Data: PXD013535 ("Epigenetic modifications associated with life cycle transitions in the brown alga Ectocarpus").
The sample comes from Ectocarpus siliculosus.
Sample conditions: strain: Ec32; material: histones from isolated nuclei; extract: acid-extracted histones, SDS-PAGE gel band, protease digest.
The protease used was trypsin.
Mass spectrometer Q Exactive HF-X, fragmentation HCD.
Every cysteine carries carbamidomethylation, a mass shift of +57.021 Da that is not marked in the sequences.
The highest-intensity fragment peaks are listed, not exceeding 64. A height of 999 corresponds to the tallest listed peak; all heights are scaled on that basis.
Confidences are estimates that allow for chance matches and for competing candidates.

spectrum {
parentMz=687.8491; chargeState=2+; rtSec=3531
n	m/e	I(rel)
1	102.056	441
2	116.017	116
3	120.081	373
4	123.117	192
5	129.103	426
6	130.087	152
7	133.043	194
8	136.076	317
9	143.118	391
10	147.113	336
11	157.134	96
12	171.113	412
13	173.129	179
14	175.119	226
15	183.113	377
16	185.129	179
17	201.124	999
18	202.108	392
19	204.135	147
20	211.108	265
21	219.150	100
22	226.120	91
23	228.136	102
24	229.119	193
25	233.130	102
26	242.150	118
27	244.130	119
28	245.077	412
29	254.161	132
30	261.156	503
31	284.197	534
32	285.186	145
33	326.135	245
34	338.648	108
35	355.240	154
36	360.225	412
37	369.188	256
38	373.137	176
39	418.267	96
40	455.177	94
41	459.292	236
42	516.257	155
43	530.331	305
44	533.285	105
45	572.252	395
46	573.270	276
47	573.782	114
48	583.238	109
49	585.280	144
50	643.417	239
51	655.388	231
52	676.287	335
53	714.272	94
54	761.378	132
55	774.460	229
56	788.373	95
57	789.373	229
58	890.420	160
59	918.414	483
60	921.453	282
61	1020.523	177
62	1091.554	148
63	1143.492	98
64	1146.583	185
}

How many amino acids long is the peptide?
Length: 12 residues.

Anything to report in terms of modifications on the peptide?
No modifications to list.

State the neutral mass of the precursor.
1373.684 Da, found by subtracting 1.00728 from the m/z and multiplying the difference by 2.

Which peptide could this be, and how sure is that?
EVDEQMLAVVNK [0.99]

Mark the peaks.
102.056: a1+, 129.103: y1-H2O+, 130.087: y1-NH3+, 147.113: y1+, 201.124: a2+, 211.108: b2-H2O+, 229.119: b2+, 244.130: y2-NH3+, 261.156: y2+, 326.135: b3-H2O+, 360.225: y3+, 373.137: internal-DEQ, 455.177: b4-H2O+, 459.292: y4+, 530.331: y5+, 583.238: b5-H2O+, 643.417: y6+, 714.272: b6-H2O+, 774.460: y7+, 1146.583: y10+
Likely co-fragmented peptide: GILAVDESTATIGK (2+, m/z 687.88): 171.113: b2+, 204.135: y2+, 284.197: b3+, 418.267: y4+, 921.453: y9+, 1020.523: y10+, 1091.554: y11+